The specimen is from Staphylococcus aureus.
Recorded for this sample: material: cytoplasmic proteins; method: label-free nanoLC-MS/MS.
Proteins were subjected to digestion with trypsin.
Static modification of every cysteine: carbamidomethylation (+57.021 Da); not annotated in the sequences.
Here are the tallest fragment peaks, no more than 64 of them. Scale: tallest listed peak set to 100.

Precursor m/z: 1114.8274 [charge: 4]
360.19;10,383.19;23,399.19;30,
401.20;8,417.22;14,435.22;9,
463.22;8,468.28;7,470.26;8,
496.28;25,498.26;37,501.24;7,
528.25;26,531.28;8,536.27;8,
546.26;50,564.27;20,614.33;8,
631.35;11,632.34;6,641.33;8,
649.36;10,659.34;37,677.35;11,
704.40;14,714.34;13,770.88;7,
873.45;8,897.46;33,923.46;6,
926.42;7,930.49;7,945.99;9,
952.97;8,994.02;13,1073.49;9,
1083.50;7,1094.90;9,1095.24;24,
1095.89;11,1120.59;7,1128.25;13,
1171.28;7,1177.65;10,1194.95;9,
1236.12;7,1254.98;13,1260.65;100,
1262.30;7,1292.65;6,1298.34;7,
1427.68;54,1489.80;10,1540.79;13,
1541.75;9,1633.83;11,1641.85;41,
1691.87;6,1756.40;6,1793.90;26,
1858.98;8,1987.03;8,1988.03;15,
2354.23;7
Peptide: EGLYTIPTAEVPLTNFYRNEIIQPGVLPEKFTGQSACFR
Probability correct: 0.90
Mods: only the fixed ones
Formula: C203H311N51O60S
Calculated monoisotopic mass: 4455.2573 Da
Error: +5.2 ppm
Backbone bonds with an ion: 12 of 38
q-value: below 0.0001
Protein match: Serine--tRNA ligase (serS, P61083)
Species: Staphylococcus aureus
Stretches of unproven order: E1-Y4, P7-V11, P12-I22, P24-V26, P28-E29, T32-A36, C37-R39
Peak assignments:
926.42 → y8
1073.49 → y9
401.20 → y10+++
1427.68 → y12
714.34 → y12++
770.88 → y13++
1793.90 → y16
897.46 → y16++
641.33 → y17+++
1641.85 → y28++
1094.90 → y28+++
1260.65 → y33+++
1298.34 → y34+++
463.22 → b4
564.27 → b5
677.35 → b6
1988.03 → b36++
528.25 → y9-H2O++
952.97 → y17-NH3++
546.26 → b5-H2O
659.34 → b6-H2O
435.22 → a4
536.27 → a5
649.36 → a6
399.19 → PTAE internal
468.28 → LPEK internal
470.26 → NEII internal
498.26 → PTAEV internal
1095.24 → y28+++ isotope